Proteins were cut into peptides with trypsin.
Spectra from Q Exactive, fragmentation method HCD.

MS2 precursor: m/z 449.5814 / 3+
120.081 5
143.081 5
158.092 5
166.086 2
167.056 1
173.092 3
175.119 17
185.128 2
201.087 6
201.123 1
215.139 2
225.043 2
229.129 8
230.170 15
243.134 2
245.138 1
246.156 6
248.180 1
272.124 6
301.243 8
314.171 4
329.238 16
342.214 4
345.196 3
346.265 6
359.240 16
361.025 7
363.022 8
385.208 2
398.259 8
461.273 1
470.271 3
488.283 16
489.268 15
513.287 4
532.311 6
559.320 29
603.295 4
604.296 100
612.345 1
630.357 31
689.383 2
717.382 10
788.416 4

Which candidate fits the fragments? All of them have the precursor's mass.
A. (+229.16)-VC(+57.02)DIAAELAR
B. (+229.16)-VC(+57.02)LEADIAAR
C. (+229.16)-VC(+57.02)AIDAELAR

Select A ((+229.16)-VC(+57.02)DIAAELAR).

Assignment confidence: 99%
Fragment assignments:
- y(1), 175.119
- y(2), 246.156
- y(3), 359.240
- y(4), 488.283
- y(5), 559.320
- y(6), 630.357
- b(1), 329.238
- b(2), 489.268
- b(3), 604.296
- b(4), 717.382
- b(5), 788.416
- y(1)-NH3, 158.092
- y(2)-NH3, 229.129
- y(3)-NH3, 342.214
- y(4)-H2O, 470.271
- y(6)-H2O, 612.345
- a(1), 301.243
- a(2), 461.273
- a(4), 689.383
- internal AA, 143.081
- internal AE-CO, 173.092
- internal IA, 185.128
- internal AE, 201.087
- internal EL-CO, 215.139
- internal EL, 243.134
- internal AAE, 272.124
- internal AEL, 314.171
- internal IAAE, 385.208
- tag ion, 230.170